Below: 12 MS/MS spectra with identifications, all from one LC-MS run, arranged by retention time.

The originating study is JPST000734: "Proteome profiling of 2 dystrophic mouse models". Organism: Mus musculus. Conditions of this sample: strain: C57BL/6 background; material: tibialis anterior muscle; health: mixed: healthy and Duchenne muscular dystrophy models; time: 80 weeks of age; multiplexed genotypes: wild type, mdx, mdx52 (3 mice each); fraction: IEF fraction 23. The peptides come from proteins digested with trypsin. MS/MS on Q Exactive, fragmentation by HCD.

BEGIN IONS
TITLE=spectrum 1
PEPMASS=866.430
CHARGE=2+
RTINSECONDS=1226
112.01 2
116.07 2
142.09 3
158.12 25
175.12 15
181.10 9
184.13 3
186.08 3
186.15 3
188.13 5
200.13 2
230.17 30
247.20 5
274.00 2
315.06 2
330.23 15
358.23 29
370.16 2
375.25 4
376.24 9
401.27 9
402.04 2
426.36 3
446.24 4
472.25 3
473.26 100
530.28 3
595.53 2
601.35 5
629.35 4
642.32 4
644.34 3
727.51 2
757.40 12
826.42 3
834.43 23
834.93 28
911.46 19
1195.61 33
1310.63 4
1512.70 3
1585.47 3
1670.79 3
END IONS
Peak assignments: {"y(1)": 175.12, "y(4)": 446.24, "y(6)": 644.34, "b(1)": 358.23, "b(2)": 473.26, "b(3)": 530.28, "b(4)": 629.35, "b(5)": 757.40, "y(9)-64": 911.46, "y(12)-64": 1195.61, "y(13)-64": 1310.63, "a(1)": 330.23, "a(4)": 601.35, "parent-64^2+": 834.43, "whole tag": 230.17, "parent-64^2+ M+1": 834.93}
Best candidate: (+229.16)-QN(+0.98)GVQPSM(+15.99)PTAAER
Match confidence: 90%
Lower-ranked matches: (+229.16)-QN(+0.98)GVQP(+15.99)SMPTAAER - 5%

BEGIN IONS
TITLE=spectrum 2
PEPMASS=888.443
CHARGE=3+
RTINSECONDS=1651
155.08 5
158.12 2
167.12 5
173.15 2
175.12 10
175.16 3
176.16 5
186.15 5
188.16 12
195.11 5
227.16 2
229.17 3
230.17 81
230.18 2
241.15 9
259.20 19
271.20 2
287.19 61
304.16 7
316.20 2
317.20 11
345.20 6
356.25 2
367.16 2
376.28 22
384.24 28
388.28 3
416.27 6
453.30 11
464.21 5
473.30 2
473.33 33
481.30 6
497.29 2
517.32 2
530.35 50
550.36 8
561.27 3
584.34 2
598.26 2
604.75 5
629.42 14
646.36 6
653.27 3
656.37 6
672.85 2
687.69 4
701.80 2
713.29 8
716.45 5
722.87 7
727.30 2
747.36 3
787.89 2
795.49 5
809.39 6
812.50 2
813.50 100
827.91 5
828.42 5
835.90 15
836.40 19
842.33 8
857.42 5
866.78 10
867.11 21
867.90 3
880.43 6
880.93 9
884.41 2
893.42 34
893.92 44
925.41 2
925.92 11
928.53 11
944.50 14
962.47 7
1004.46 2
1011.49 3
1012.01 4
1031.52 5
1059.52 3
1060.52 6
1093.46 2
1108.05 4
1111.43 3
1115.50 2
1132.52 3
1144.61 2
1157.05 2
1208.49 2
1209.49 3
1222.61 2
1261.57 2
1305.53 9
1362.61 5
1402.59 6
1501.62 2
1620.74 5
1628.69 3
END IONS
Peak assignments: {"y(1)": 376.28, "y(2)": 473.33, "y(3)": 530.35, "y(4)": 629.42, "y(5)": 716.45, "y(6)": 813.50, "y(7)": 928.53, "b(1)": 287.19, "b(2)": 384.24, "b(3)": 481.30, "b(8)": 944.50, "b(14)^2+": 867.90, "b(15)^2+": 925.41, "y(6)-18": 795.49, "a(1)": 259.20, "a(2)": 356.25, "a(3)": 453.30, "parent-64^3+": 866.78, "internal-PG": 155.08, "internal-PP-28": 167.12, "internal-PP": 195.11, "internal-PPGD": 367.16, "internal-PPPGD": 464.21, "internal-PPPPGD": 561.27, "whole tag": 230.17, "parent-64^3+ M+1": 867.11, "b(15)^2+ M+1": 925.92}
Best candidate: (+229.16)-GPPPPPGDENREM(+15.99)DDPSVGPK(+229.16) via the M+1 peak
Match confidence: 85%
Lower-ranked matches: (+229.16)-GPPPPPGDEN(+0.98)REM(+15.99)DDPSVGPK(+229.16) - 5%

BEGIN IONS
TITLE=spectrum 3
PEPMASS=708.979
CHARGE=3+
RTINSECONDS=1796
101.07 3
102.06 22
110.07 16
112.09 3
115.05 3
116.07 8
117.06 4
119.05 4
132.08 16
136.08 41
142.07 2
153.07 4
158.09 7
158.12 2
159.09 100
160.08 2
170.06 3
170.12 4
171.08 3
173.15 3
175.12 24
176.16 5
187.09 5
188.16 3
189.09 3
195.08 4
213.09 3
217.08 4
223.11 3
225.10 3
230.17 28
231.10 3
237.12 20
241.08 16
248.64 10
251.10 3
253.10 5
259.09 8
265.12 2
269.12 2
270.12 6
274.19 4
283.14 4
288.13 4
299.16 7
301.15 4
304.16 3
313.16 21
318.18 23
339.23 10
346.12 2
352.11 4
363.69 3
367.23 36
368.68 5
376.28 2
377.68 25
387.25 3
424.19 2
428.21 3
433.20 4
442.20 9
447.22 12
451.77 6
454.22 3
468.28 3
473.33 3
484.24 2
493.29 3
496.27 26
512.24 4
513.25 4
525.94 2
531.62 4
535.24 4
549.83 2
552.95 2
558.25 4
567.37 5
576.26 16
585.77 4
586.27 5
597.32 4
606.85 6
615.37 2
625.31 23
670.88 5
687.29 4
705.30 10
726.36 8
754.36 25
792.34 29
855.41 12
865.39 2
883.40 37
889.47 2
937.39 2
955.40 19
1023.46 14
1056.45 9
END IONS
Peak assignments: {"y(1)": 175.12, "y(2)": 318.18, "y(3)": 447.22, "y(4)": 576.26, "y(5)": 705.30, "y(6)": 792.34, "y(7)": 955.40, "y(8)": 1056.45, "b(1)": 367.23, "b(2)": 496.27, "b(2)^2+": 248.64, "b(3)": 625.31, "b(3)^2+": 313.16, "b(4)": 754.36, "b(4)^2+": 377.68, "b(5)": 883.40, "b(5)^2+": 442.20, "b(6)^2+": 535.24, "b(7)^2+": 585.77, "y(1)-17": 158.09, "y(2)-17": 301.15, "y(4)-18": 558.25, "y(5)-18": 687.29, "y(7)-18": 937.39, "b(3)-18^2+": 304.16, "b(4)-18^2+": 368.68, "b(5)-18": 865.39, "b(5)-18^2+": 433.20, "a(1)": 339.23, "a(2)": 468.28, "a(3)": 597.32, "a(4)": 726.36, "a(5)": 855.41, "internal-SE-28": 189.09, "internal-SE": 217.08, "internal-YS-28": 223.11, "internal-EE-28": 231.10, "internal-TY-28": 237.12, "internal-EE-18": 241.08, "internal-YS": 251.10, "internal-EE": 259.09, "internal-TY": 265.12, "internal-WT-18": 270.12, "internal-WT": 288.13, "internal-SEE": 346.12, "imm E": 102.06, "imm H": 110.07, "imm R-17": 112.09, "imm Y": 136.08, "imm W": 159.09, "whole tag": 230.17, "b(7)^2+ M+1": 586.27}
Best candidate: (+229.16)-HEEEEWTYSEEEE(+14.02)R
Match confidence: 85%
Lower-ranked matches: nothing close

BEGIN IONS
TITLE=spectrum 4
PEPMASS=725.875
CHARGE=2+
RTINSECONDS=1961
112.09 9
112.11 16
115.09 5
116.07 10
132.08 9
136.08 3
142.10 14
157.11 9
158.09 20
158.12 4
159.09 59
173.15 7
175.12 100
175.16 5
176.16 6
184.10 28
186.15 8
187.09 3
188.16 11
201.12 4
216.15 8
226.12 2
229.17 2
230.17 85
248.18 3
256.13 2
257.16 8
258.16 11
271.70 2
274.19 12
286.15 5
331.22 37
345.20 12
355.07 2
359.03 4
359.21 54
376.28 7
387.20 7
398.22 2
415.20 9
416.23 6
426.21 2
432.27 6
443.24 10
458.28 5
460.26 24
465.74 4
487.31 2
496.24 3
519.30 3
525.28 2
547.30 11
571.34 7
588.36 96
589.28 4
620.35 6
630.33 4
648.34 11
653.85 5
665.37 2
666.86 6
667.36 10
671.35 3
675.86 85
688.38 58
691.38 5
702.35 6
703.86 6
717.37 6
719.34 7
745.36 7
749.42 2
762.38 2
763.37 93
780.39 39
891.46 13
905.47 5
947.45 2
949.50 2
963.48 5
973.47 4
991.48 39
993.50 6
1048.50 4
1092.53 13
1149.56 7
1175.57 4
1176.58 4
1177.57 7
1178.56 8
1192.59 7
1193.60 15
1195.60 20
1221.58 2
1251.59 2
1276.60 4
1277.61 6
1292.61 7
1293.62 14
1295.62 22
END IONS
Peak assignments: {"y(1)": 175.12, "y(2)": 274.19, "y(4)": 688.38, "y(8)": 1092.53, "b(1)": 359.21, "b(2)": 460.26, "b(3)": 547.30, "b(4)": 648.34, "b(5)": 763.37, "b(6)": 991.48, "b(6)^2+": 496.24, "b(7)": 1177.57, "b(7)^2+": 589.28, "y(1)-18": 157.11, "y(1)-17": 158.09, "y(2)-17": 257.16, "y(3)-17": 443.24, "y(4)-17": 671.35, "b(4)-18": 630.33, "b(5)-18": 745.36, "b(6)-18": 973.47, "a(1)": 331.22, "a(2)": 432.27, "a(3)": 519.30, "a(4)": 620.35, "a(6)": 963.48, "a(7)": 1149.56, "internal-WV-28": 258.16, "internal-WV": 286.15, "internal-K(+100.02)W-28": 387.20, "internal-K(+100.02)W": 415.20, "imm R-17": 112.09, "imm W": 159.09, "whole tag": 230.17, "b(7) M+1": 1178.56}
Best candidate: (+229.16)-ETSTDK(+100.02)WVR
Match confidence: 85%
Lower-ranked matches: nothing close

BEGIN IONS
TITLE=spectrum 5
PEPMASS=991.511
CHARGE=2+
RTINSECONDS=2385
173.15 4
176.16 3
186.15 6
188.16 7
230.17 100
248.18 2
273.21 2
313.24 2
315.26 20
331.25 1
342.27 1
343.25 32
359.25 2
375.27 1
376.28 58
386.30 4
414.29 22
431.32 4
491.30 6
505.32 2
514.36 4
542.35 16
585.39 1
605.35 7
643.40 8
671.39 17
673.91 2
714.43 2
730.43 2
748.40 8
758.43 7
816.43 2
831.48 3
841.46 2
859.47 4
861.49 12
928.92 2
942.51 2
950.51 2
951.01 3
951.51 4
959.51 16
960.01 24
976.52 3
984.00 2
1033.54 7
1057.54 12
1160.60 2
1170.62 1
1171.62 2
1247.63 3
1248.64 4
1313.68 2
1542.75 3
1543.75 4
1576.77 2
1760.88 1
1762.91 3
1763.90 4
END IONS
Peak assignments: {"y(1)": 376.28, "y(2)": 491.30, "y(3)": 605.35, "y(4)": 748.40, "y(5)": 861.49, "y(6)": 976.52, "b(1)": 343.25, "b(2)": 414.29, "b(3)": 542.35, "b(4)": 671.39, "b(5)": 758.43, "b(6)": 859.47, "y(1)-17": 359.25, "y(8)-64": 1160.60, "y(9)-64": 1247.63, "b(6)-18": 841.46, "b(7)-64": 942.51, "b(8)-64": 1057.54, "b(9)-64": 1170.62, "b(10)-64": 1313.68, "b(12)-64": 1542.75, "a(1)": 315.26, "a(2)": 386.30, "a(3)": 514.36, "a(4)": 643.40, "a(5)": 730.43, "a(6)": 831.48, "parent-64^2+": 959.51, "whole tag": 230.17, "parent-64^2+ M+1": 960.01, "b(9)-64 M+1": 1171.62, "y(9)-64 M+1": 1248.64, "b(12)-64 M+1": 1543.75}
Best candidate: (+229.16)-LAQESTM(+15.99)DIE(+14.02)NDK(+229.16)
Match confidence: 90%
Lower-ranked matches: nothing close

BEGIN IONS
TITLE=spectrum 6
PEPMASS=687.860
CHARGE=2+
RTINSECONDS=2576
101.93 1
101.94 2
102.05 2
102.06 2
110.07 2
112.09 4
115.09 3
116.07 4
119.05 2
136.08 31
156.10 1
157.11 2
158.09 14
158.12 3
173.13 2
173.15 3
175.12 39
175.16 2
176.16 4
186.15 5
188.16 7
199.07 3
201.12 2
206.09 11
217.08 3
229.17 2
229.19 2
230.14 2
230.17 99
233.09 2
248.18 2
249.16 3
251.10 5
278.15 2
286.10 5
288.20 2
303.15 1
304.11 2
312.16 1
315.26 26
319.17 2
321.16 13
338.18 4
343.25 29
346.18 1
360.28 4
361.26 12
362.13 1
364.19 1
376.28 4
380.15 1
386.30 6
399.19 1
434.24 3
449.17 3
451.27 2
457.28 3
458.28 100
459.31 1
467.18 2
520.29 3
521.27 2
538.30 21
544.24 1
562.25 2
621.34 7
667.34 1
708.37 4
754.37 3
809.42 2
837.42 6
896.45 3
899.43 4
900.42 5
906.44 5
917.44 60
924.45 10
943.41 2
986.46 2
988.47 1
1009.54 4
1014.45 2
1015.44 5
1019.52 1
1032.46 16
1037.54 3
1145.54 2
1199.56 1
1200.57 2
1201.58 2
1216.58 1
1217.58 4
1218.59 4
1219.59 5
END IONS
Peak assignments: {"y(1)": 175.12, "y(2)": 338.18, "y(3)": 451.27, "y(4)": 538.30, "y(5)": 667.34, "y(6)": 754.37, "y(7)": 917.44, "y(8)": 1032.46, "b(1)": 343.25, "b(2)": 458.28, "b(3)": 621.34, "b(4)": 708.37, "b(5)": 837.42, "b(6)": 924.45, "b(7)": 1037.54, "y(1)-18": 157.11, "y(1)-17": 158.09, "y(2)-17": 321.16, "y(3)-17": 434.24, "y(4)-18": 520.29, "y(4)-17": 521.27, "y(7)-18": 899.43, "y(8)-18": 1014.45, "y(8)-17": 1015.44, "b(6)-18": 906.44, "b(7)-18": 1019.52, "a(1)": 315.26, "a(5)": 809.42, "a(6)": 896.45, "a(7)": 1009.54, "internal-SL-28": 173.13, "internal-SE-18": 199.07, "internal-SL": 201.12, "internal-SE": 217.08, "internal-YS-18": 233.09, "internal-YS": 251.10, "internal-SES-18": 286.10, "internal-SES": 304.11, "internal-SLY-18": 346.18, "internal-YSE-18": 362.13, "internal-SLY": 364.19, "internal-YSE": 380.15, "internal-YSES": 467.18, "imm E": 102.06, "imm R-17": 112.09, "imm Y": 136.08, "whole tag": 230.17, "y(7)-18 M+1": 900.42}
Best candidate: (+229.16)-IN(+0.98)YSESLYR
Match confidence: 99%
Lower-ranked matches: nothing close

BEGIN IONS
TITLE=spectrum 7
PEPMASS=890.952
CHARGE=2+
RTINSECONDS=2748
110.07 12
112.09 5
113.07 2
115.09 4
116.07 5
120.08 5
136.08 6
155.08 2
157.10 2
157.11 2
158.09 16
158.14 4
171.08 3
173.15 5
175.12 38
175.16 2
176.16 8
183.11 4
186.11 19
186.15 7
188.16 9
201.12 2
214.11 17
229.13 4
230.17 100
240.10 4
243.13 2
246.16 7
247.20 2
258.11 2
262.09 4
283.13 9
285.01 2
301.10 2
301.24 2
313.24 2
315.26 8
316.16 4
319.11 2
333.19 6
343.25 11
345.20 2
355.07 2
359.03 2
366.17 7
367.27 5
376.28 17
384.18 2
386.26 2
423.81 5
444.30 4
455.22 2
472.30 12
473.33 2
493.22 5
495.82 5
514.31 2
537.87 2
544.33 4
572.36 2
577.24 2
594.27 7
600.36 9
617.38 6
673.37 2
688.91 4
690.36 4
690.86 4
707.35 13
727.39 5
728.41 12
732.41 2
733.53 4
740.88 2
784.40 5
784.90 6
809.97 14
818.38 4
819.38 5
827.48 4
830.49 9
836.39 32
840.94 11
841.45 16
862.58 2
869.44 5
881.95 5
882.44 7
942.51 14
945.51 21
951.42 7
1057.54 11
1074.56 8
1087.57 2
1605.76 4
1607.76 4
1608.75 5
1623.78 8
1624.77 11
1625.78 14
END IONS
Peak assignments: {"y(1)": 175.12, "y(2)": 246.16, "y(3)": 333.19, "y(4)": 493.22, "y(5)": 594.27, "y(6)": 707.35, "y(7)": 836.39, "y(8)": 951.42, "b(1)": 343.25, "b(5)": 830.49, "b(6)": 945.51, "b(7)": 1074.56, "y(1)-18": 157.11, "y(1)-17": 158.09, "y(2)-17": 229.13, "y(3)-17": 316.16, "y(5)-17": 577.24, "y(7)-18": 818.38, "a(1)": 315.26, "parent-18^2+": 881.95, "parent-17^2+": 882.44, "internal-C(+57.02)SA-18": 301.10, "internal-C(+57.02)SA": 319.11, "imm R-17": 112.09, "whole tag": 230.17}
Best candidate: (+229.16)-LSTAK(+100.02)DELTC(+57.02)SAR
Match confidence: 90%
Lower-ranked matches: nothing close

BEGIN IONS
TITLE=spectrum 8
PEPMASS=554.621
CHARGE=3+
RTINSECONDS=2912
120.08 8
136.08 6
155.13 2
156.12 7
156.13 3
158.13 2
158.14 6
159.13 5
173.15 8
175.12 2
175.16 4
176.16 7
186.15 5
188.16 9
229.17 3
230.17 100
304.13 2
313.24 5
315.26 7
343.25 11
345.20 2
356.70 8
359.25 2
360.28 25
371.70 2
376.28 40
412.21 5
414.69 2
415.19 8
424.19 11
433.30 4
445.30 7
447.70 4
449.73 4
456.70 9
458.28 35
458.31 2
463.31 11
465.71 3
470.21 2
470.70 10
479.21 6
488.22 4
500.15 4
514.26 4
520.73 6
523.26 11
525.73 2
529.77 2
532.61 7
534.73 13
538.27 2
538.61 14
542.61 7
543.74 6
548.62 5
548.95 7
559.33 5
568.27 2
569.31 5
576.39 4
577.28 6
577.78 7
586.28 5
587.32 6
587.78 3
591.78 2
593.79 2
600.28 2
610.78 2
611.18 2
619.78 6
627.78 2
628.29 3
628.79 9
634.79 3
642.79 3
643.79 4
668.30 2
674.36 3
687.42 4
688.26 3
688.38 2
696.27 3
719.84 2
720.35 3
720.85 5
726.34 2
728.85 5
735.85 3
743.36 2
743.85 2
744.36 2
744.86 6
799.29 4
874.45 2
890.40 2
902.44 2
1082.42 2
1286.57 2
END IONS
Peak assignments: {"y(1)": 376.28, "y(2)": 463.31, "y(3)": 576.39, "y(7)^2+": 538.27, "b(1)": 343.25, "b(2)": 458.28, "b(3)": 587.32, "b(9)": 1286.57, "y(1)-17": 359.25, "y(2)-18": 445.30, "y(4)-17": 687.42, "y(8)-18^2+": 593.79, "b(3)-18": 569.31, "a(1)": 315.26, "a(3)": 559.33, "parent-18^3+": 548.62, "parent-17^3+": 548.95, "internal-FGE(+37.95)Q": 500.15, "imm F": 120.08, "whole tag": 230.17}
Best candidate: (+229.16)-LDEFGEQLSK(+229.16) with a calcium ion in place of two protons (+37.947 Da) (unlocalised)
Match confidence: 90%
Lower-ranked matches: nothing close

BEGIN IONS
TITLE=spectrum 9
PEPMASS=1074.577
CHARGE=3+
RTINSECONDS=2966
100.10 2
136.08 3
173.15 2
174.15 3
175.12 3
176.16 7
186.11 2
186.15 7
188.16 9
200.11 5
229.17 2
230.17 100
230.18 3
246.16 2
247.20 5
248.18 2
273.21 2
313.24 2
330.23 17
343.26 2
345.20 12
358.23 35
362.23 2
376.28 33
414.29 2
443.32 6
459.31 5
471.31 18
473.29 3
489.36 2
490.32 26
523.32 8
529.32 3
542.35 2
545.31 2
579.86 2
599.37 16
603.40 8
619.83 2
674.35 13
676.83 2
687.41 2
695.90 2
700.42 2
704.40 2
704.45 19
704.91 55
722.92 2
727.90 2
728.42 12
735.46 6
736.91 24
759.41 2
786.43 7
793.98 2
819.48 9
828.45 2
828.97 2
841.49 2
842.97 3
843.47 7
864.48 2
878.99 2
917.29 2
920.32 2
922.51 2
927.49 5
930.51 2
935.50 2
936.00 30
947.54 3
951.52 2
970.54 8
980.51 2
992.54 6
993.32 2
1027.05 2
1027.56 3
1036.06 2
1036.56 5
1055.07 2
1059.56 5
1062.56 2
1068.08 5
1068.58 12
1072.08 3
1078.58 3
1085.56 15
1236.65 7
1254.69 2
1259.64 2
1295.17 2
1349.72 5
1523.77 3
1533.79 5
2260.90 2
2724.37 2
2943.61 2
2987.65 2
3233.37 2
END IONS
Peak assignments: {"y(1)": 376.28, "y(2)": 490.32, "y(3)": 603.40, "y(4)": 704.45, "y(5)": 819.48, "y(6)": 947.54, "y(7)": 1078.58, "y(9)": 1236.65, "y(10)": 1349.72, "y(15)^2+": 1068.08, "b(1)": 358.23, "b(2)": 471.31, "b(3)": 599.37, "b(4)": 728.42, "b(5)": 841.49, "b(6)": 970.54, "b(7)": 1085.56, "b(10)^2+": 842.97, "b(12)^2+": 936.00, "b(13)^2+": 992.54, "b(14)^2+": 1036.06, "y(2)-17": 473.29, "y(6)-17": 930.51, "y(15)-17^2+": 1059.56, "b(12)-17^2+": 927.49, "b(14)-18^2+": 1027.05, "a(1)": 330.23, "a(2)": 443.32, "a(4)": 700.42, "whole tag": 230.17, "b(10)^2+ M+1": 843.47, "b(14)-18^2+ M+1": 1027.56, "b(14)^2+ M+1": 1036.56, "y(15)^2+ M+1": 1068.58}
Best candidate: (+229.16)-QLQELEDK(+229.16)QNADISAMQDTINK(+229.16) via the M+2 peak
Match confidence: 99%
Lower-ranked matches: nothing close

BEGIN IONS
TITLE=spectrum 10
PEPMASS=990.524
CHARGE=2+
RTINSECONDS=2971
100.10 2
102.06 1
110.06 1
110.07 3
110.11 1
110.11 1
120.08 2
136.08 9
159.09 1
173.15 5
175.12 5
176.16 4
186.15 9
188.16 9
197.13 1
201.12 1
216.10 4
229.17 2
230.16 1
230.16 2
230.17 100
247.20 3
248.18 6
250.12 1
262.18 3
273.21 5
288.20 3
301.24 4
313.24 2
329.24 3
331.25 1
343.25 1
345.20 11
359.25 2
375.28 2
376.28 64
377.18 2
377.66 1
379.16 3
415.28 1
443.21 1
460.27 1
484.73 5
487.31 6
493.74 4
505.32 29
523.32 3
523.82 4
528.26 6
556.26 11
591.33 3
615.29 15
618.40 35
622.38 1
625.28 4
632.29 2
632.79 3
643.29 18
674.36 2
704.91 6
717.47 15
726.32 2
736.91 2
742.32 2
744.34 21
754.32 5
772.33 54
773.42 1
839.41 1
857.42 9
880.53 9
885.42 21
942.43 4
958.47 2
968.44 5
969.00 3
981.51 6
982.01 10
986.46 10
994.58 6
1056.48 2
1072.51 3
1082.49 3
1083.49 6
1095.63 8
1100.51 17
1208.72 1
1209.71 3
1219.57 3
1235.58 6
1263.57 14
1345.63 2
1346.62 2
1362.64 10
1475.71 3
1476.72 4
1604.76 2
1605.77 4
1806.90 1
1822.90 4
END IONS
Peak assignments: {"y(1)": 376.28, "y(2)": 505.32, "y(3)": 618.40, "y(4)": 717.47, "y(5)": 880.53, "y(6)": 994.58, "y(7)": 1095.63, "y(8)": 1208.72, "b(1)": 345.20, "b(4)": 556.26, "b(5)": 643.29, "b(6)": 772.33, "b(7)": 885.42, "b(8)": 986.46, "b(9)": 1100.51, "b(10)": 1263.57, "b(11)": 1362.64, "b(12)": 1475.71, "b(13)": 1604.76, "y(1)-17": 359.25, "y(2)-18": 487.31, "b(5)-18": 625.28, "b(6)-18": 754.32, "b(9)-18": 1082.49, "a(4)": 528.26, "a(5)": 615.29, "a(6)": 744.34, "a(7)": 857.42, "a(8)": 958.47, "a(9)": 1072.51, "a(10)": 1235.58, "parent-18^2+": 981.51, "parent-17^2+": 982.01, "internal-TN": 216.10, "internal-NYV": 377.18, "internal-TNY": 379.16, "imm E": 102.06, "imm Y": 136.08, "whole tag": 230.17, "b(12) M+1": 1476.72}
Best candidate: (+229.16)-DD(-18.01)GGSEITNYVLEK(+229.16)
Match confidence: 85%
Lower-ranked matches: nothing close

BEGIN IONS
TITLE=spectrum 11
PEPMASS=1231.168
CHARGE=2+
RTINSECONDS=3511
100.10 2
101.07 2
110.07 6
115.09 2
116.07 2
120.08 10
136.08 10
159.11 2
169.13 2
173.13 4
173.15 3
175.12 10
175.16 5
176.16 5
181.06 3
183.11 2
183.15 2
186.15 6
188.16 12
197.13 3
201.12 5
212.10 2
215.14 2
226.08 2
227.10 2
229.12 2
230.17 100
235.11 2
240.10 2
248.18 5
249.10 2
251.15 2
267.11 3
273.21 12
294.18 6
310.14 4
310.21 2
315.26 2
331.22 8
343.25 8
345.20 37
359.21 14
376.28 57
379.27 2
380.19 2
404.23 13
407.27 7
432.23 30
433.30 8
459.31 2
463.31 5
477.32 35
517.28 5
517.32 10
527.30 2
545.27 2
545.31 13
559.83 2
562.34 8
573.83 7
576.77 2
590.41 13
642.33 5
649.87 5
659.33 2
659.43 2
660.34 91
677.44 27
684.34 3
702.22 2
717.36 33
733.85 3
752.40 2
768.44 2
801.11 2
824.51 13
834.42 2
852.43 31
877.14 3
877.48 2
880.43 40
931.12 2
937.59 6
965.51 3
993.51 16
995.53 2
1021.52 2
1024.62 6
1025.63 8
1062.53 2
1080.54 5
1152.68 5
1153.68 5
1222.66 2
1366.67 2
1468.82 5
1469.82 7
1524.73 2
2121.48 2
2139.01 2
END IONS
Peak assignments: {"y(1)": 376.28, "y(2)": 477.32, "y(3)": 590.41, "y(4)": 677.44, "y(5)": 824.51, "y(6)": 937.59, "y(7)": 1024.62, "y(9)": 1152.68, "y(12)": 1468.82, "b(1)": 345.20, "b(2)": 432.23, "b(3)": 545.31, "b(4)": 660.34, "b(5)": 717.36, "b(6)": 880.43, "b(7)": 993.51, "b(8)": 1080.54, "b(11)": 1366.67, "b(13)": 1524.73, "y(2)-18": 459.31, "y(4)-18": 659.43, "b(3)-18": 527.30, "b(4)-18": 642.33, "b(8)-18": 1062.53, "a(2)": 404.23, "a(3)": 517.32, "a(6)": 852.43, "a(7)": 965.51, "parent-17^2+": 1222.66, "internal-SL-28": 173.13, "internal-SL-18": 183.11, "internal-LT-18": 197.13, "internal-SL": 201.12, "internal-LT": 215.14, "internal-LD": 229.12, "internal-FS": 235.11, "imm Q": 101.07, "imm F": 120.08, "imm Y": 136.08, "whole tag": 230.17, "y(7) M+1": 1025.63, "y(9) M+1": 1153.68, "y(12) M+1": 1469.82}
Best candidate: (+229.16)-DSLDGYISTQGASLFSLTK(+229.16)
Match confidence: 99%
Lower-ranked matches: nothing close

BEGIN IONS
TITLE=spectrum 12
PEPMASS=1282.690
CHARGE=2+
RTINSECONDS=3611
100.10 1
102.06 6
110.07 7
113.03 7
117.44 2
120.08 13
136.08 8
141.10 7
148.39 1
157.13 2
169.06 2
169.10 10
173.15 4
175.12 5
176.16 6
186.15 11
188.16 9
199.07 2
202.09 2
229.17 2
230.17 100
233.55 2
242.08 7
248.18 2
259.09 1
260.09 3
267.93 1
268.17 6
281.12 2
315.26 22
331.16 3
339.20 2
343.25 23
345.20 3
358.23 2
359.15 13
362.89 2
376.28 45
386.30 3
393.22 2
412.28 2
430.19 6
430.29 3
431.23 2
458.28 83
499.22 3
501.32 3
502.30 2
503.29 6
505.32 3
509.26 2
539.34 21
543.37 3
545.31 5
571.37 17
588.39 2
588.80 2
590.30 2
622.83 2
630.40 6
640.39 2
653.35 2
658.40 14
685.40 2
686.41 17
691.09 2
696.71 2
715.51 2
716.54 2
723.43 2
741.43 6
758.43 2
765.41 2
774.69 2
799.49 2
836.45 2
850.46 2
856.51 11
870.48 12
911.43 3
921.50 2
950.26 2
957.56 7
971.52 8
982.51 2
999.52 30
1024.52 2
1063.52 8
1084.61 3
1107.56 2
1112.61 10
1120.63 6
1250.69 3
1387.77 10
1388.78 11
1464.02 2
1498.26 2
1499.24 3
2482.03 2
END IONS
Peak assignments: {"y(1)": 376.28, "y(2)": 539.34, "y(3)": 686.41, "y(4)": 799.49, "y(5)": 856.51, "y(6)": 957.56, "y(7)": 1120.63, "y(10)": 1387.77, "b(1)": 343.25, "b(2)": 458.28, "b(3)": 571.37, "b(4)": 658.40, "b(7)": 1063.52, "b(4)-18": 640.39, "b(5)-64": 741.43, "b(6)-64": 870.48, "b(7)-64": 999.52, "b(8)-64": 1112.61, "a(1)": 315.26, "a(2)": 430.29, "a(3)": 543.37, "a(4)": 630.40, "internal-PA-28": 141.10, "internal-PA": 169.10, "internal-EE": 259.09, "internal-PAV": 268.17, "internal-PAVY": 431.23, "imm E": 102.06, "imm F": 120.08, "imm Y": 136.08, "whole tag": 230.17, "y(10) M+1": 1388.78}
Best candidate: (+229.16)-IDLSM(+15.99)EELPAVYTGLFYK(+229.16) via the M+1 peak
Match confidence: 99%
Lower-ranked matches: nothing close